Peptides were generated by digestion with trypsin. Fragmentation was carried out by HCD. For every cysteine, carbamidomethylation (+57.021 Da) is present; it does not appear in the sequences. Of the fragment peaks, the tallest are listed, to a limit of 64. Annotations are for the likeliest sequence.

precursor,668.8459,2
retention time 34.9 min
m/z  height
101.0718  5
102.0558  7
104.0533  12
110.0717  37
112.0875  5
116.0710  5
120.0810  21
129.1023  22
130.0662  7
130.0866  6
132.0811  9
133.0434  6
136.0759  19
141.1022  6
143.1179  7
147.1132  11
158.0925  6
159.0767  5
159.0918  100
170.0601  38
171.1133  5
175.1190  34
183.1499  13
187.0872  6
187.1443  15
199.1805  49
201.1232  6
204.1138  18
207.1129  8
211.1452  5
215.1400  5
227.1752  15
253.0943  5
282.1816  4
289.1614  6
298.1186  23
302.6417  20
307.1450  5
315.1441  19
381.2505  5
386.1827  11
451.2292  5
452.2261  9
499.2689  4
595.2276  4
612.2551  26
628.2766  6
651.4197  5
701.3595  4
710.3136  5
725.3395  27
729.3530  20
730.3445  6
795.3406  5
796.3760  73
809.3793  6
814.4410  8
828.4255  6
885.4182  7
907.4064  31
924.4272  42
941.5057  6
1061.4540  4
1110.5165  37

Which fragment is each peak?
y(1) +R (175.12); y(2) +N (289.16); y(3) +Y (452.23); y(4) +C (612.26); y(5) +I (725.34); y(6) +A (796.38); y(7) +Q (924.43); y(8) +W (1110.52); b(2) +LI (227.18); y(1)-NH3 (158.09); y(4)-NH3 (595.23); y(7)-NH3 (907.41); a(2) (199.18); internal WQ (315.14); internal WQA (386.18); internal IWQA (499.27); immonium Q (101.07); immonium R-NH3 (112.09); immonium C(cam) (133.04); immonium Y (136.08); immonium W (159.09)

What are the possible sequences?
LIWQAICYNR - 99%

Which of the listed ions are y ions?
y1, y2, y3, y4, y5, y6, y7 and y8.

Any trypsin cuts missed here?
No, none.